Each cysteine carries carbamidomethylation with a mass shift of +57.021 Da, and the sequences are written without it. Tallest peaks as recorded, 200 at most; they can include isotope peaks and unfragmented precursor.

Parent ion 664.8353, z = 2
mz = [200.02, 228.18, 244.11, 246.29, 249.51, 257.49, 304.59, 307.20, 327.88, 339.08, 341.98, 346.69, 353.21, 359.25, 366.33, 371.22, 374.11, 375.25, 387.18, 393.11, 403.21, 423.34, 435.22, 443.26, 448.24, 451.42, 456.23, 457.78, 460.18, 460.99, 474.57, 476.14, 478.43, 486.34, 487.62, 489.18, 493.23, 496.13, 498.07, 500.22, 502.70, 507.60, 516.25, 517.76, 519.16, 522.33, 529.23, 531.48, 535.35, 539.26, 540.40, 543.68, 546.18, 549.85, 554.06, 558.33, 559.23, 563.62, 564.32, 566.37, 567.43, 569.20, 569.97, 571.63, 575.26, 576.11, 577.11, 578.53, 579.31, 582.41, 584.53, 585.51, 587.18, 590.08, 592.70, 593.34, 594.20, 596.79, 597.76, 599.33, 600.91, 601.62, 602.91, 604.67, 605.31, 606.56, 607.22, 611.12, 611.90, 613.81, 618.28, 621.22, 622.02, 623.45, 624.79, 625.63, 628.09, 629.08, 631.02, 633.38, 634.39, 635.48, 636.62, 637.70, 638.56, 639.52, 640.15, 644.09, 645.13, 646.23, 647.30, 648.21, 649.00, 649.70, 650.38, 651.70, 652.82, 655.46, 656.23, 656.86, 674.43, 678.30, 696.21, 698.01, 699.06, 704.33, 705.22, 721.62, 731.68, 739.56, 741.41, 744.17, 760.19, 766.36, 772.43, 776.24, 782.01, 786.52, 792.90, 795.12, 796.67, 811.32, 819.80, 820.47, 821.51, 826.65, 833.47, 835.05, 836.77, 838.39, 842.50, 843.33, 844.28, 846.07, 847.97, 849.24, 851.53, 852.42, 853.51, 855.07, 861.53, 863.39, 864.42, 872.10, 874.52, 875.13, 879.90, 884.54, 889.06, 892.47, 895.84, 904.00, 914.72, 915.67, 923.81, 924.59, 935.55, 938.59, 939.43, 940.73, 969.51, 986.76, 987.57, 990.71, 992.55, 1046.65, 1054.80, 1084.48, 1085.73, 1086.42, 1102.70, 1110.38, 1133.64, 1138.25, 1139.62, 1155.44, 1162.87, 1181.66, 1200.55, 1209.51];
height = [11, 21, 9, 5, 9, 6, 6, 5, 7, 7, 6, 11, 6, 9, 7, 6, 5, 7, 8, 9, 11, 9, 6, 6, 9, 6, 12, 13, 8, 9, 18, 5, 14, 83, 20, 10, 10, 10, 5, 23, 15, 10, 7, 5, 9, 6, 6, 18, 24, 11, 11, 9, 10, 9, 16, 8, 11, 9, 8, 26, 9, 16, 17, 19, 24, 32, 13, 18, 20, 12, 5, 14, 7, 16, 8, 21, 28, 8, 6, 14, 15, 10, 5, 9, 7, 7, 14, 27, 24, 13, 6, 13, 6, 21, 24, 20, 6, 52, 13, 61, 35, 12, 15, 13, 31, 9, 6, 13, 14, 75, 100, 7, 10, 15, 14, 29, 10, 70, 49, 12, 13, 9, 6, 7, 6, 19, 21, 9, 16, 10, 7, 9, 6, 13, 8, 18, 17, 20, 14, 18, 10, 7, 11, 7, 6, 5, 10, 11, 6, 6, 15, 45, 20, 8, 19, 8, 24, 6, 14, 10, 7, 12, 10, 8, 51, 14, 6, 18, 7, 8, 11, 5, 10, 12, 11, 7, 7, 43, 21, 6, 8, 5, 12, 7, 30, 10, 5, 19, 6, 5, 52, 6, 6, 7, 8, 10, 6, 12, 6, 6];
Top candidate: DAGFSFAFPTIR (high)
PTMs: none | Explained intensity: 15% | Cleavages seen: 6 of 11 | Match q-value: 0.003 | From protein: Flavodoxin-like domain-containing protein (KP509_36G044100, A0A8T2QC15) | Location: 512-523 | Species: Ceratopteris richardii
Fragment assignments: y4+ (486.34), prec-H2O++ (655.46), y5+ (633.38), b8+ (843.33), y8+ (938.59), y7+ (851.53), y8+ isotope (939.43), b8+ isotope (844.28), y6+ (704.33), b6-H2O+ (607.22), b7-H2O+ (678.30), b3+ (244.11), b5-H2O+ (460.18), y7+ isotope (852.42), y3-H2O+ (371.22)

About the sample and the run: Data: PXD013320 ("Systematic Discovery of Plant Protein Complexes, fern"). Sample: Ceratopteris richardii. Conditions of this sample: run type: fraction series; material: frond extract; extract: native extract, size exclusion chromatography. Proteolysis was carried out with trypsin. Measured on Orbitrap Fusion. Fragment masses are of low resolution, good to about 0.5 m/z.